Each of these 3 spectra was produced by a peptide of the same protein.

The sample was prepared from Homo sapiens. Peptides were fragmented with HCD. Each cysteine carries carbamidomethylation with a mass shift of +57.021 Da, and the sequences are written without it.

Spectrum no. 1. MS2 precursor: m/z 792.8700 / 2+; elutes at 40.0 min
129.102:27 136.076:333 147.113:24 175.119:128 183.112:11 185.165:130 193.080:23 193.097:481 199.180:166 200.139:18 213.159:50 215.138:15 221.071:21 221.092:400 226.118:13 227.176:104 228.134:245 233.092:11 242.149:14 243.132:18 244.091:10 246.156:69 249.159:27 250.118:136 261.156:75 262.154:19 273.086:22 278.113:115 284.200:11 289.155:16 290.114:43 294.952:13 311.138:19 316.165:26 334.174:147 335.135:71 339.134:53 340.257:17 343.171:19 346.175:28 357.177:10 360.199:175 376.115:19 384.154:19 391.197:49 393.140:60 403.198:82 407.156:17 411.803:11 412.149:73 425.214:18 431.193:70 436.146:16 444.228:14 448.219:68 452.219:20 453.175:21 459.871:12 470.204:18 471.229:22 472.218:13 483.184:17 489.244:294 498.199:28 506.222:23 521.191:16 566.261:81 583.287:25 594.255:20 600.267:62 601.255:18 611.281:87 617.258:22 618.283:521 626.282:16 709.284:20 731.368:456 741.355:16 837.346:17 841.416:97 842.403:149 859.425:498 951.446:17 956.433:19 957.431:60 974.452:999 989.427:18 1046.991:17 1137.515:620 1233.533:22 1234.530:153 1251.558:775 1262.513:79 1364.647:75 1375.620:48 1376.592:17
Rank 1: GYINYDQLEENAR
Chance of being right: 99%
Peaks accounted for: 136.076 is imm(Y) | 175.119 is y1 | 193.097 is a2 | 200.139 is IN-CO internal | 215.138 is LE-CO internal | 221.092 is b2 | 228.134 is IN internal | 242.149 is QL internal | 243.132 is LE internal | 244.091 is DQ internal | 246.156 is y2 | 250.118 is NY-CO internal | 278.113 is NY internal | 316.165 is b3-H2O | 334.174 is b3 | 343.171 is y3-NH3 | 357.177 is DQL internal | 360.199 is y3 | 391.197 is YIN internal | 393.140 is NYD internal | 407.156 is YDQ internal | 431.193 is b4-NH3 | 448.219 is b4 | 471.229 is y4-H2O | 472.218 is y4-NH3 | 489.244 is y4 | 506.222 is INYD internal | 583.287 is a5 | 594.255 is b5-NH3 | 600.267 is y5-H2O | 601.255 is y5-NH3 | 611.281 is b5 | 618.283 is y5 | 626.282 is y10²⁺ | 709.284 is b6-NH3 | 731.368 is y6 | 837.346 is b7-NH3 | 841.416 is y7-H2O | 842.403 is y7-NH3 | 859.425 is y7 | 956.433 is y8-H2O | 957.431 is y8-NH3 | 974.452 is y8 | 1137.515 is y9 | 1234.530 is y10-NH3 | 1251.558 is y10 | 1364.647 is y11

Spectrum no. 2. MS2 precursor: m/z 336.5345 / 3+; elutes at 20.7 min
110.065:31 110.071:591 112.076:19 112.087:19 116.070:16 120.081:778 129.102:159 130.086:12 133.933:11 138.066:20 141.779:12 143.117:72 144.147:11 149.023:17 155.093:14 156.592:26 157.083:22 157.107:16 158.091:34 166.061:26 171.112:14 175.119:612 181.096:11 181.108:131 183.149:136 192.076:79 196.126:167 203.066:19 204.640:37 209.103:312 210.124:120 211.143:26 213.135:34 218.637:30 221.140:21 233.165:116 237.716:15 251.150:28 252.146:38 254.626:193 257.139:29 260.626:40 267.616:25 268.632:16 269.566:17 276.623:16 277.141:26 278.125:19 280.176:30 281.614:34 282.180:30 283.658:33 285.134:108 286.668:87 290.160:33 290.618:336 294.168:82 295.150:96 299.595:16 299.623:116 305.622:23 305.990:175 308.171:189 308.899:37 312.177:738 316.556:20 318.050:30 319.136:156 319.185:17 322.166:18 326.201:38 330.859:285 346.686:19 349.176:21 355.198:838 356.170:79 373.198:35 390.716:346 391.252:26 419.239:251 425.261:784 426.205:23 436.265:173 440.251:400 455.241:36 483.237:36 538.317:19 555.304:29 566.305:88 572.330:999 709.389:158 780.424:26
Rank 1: KVAHFIHR
Chance of being right: 99%
Peaks accounted for: 110.071 is imm(H) | 112.087 is imm(R-NH3) | 120.081 is imm(F) | 143.117 is VA-CO internal | 156.592 is y2²⁺ | 157.107 is y1-H2O | 158.091 is y1-NH3 | 171.112 is VA internal | 175.119 is y1 | 181.108 is AH-CO internal | 209.103 is AH internal | 210.124 is b4-NH3²⁺ | 211.143 is b2-NH3 | 213.135 is y3²⁺ | 218.637 is b4²⁺ | 251.150 is IH internal | 257.139 is HF-CO internal | 282.180 is b3-NH3 | 283.658 is b5-NH3²⁺ | 285.134 is HF internal | 286.668 is y4²⁺ | 294.168 is y2-H2O | 295.150 is y2-NH3 | 308.171 is VAH internal | 312.177 is y2 | 330.859 is p-NH3³⁺ | 346.686 is y5-NH3²⁺ | 355.198 is y5²⁺ | 356.170 is AHF internal | 390.716 is y6²⁺ | 419.239 is b4-NH3 | 425.261 is y3 | 436.265 is b4 | 440.251 is y7²⁺ | 455.241 is VAHF internal | 555.304 is y4-NH3 | 566.305 is b5-NH3 | 572.330 is y4 | 709.389 is y5 | 780.424 is y6

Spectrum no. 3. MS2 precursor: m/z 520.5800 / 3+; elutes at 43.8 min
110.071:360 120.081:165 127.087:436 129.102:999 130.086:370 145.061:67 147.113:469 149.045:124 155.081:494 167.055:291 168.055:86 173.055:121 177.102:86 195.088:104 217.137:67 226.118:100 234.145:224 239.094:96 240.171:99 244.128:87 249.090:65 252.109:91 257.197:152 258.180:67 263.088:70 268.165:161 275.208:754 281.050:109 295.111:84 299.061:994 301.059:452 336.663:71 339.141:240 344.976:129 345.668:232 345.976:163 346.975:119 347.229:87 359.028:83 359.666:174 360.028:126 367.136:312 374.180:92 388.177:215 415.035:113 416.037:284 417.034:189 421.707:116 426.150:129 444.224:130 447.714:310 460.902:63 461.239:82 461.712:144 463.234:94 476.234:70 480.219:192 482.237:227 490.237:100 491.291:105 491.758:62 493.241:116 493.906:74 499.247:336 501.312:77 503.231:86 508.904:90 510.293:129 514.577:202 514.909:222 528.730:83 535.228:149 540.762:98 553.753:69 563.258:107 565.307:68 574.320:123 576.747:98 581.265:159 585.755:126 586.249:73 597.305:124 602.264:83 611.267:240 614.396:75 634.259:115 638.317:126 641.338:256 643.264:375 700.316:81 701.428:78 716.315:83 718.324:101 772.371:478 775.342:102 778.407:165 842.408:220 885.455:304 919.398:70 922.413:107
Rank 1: DGGHLTHGFM[Oxidation]TDKK
Chance of being right: 99%
Peaks accounted for: 110.071 is imm(H) | 120.081 is imm(F) | 129.102 is y1-H2O | 130.086 is y1-NH3 | 145.061 is a2 | 147.113 is y1 | 173.055 is b2 | 252.109 is GGH internal | 257.197 is y2-H2O | 258.180 is y2-NH3 | 275.208 is y2 | 339.141 is a4 | 359.666 is b7²⁺ | 367.136 is b4 | 388.177 is b8²⁺ | 421.707 is y7²⁺ | 444.224 is y11³⁺ | 461.712 is b9²⁺ | 463.234 is y12³⁺ | 480.219 is b5 | 482.237 is y13³⁺ | 490.237 is y8²⁺ | 499.247 is p-CH4SO³⁺ | 514.577 is p-H2O³⁺ | 514.909 is p-NH3³⁺ | 535.228 is b10²⁺ | 540.762 is y9²⁺ | 563.258 is b6-H2O | 565.307 is y10-CH4SO²⁺ | 574.320 is y5-CH4SO | 576.747 is b11-H2O²⁺ | 581.265 is b6 | 585.755 is b11²⁺ | 597.305 is y10²⁺ | 634.259 is b12-H2O²⁺ | 638.317 is y5 | 643.264 is b12²⁺ | 700.316 is b7-H2O | 718.324 is b7 | 775.342 is b8 | 778.407 is y7-CH4SO | 842.408 is y7 | 922.413 is b9

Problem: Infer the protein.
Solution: Serine hydroxymethyltransferase, cytosolic (SHMT1, P34896).

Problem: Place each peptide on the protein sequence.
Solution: DGGHLTHGFMTDKK (145-158), GYINYDQLEENAR (179-191), KVAHFIHR (420-427).

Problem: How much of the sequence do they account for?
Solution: 7% coverage, from 35 of 483 residues.